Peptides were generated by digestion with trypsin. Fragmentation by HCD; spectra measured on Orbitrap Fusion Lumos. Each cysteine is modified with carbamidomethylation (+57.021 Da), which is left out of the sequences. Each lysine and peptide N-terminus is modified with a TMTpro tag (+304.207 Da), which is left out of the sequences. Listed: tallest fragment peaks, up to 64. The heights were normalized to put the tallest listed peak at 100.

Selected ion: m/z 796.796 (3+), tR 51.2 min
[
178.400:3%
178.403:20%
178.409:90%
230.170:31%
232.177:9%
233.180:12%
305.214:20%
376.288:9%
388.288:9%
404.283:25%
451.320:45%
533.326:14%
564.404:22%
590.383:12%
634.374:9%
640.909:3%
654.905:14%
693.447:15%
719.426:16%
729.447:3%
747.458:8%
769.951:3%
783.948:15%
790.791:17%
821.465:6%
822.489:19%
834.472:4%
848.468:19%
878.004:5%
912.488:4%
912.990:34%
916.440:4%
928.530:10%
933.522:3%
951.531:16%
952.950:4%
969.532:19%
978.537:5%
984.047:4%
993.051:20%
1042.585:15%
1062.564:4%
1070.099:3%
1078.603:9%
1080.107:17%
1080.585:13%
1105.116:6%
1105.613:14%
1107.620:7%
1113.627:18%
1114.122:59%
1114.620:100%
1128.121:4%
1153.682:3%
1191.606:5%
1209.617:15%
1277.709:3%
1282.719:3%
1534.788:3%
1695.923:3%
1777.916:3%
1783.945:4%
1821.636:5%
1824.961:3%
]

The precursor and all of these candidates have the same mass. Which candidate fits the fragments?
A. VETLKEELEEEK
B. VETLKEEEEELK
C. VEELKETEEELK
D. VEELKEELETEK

The answer is B. For the b and y ions, the match counts are 16 for A, 23 for B, 16 for C and 6 for D.

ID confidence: almost certain
Annotation:
451.320,y1
912.990,b10++
404.283,b1
564.404,y2
305.214,intact tag
993.051,y11++
969.532,b11++
822.489,y4
848.468,b9++
790.791,precursor-H2O+++
951.531,y5
719.426,b7++
693.447,y3
783.948,b8++
1209.617,y7
533.326,b2
654.905,b6++
590.383,b5++
928.530,y10++
634.374,b3
376.288,a1
747.458,b4
821.465,y8++
878.004,y9++
1191.606,y7-H2O
1062.564,y6-H2O
984.047,y11-H2O++
933.522,y5-H2O
1824.961,b10
1695.923,b9
729.447,b4-H2O